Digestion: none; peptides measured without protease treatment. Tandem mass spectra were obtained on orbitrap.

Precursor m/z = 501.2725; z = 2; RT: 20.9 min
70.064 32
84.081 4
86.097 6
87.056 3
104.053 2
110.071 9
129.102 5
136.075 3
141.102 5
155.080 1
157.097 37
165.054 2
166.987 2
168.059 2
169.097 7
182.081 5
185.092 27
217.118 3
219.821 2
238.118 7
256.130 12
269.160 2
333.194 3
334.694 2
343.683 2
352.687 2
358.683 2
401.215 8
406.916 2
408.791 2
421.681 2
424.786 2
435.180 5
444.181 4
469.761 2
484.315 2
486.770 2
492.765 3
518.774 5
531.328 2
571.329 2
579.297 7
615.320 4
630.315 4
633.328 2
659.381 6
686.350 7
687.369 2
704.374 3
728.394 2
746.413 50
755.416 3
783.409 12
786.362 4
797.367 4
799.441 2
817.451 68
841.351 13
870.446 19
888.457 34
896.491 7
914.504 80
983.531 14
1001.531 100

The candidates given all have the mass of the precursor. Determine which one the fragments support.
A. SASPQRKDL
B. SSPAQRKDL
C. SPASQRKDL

SPASQRKDL, option C. b and y ions with a match: 5 for A, 5 for B and 9 for C.

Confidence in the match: secure
Peak identities: {"70.064": "imm. P", "84.081": "imm. K-NH3", "86.097": "imm. L/I", "141.102": "internal PA-CO", "157.097": "a2", "169.097": "internal PA", "185.092": "b2", "238.118": "b3-H2O", "256.130": "b3", "492.765": "prec-NH3++", "531.328": "y4", "659.381": "y5", "728.394": "y6-H2O", "746.413": "y6", "755.416": "b7", "799.441": "y7-H2O", "817.451": "y7", "870.446": "b8", "896.491": "y8-H2O", "914.504": "y8", "1001.531": "prec"}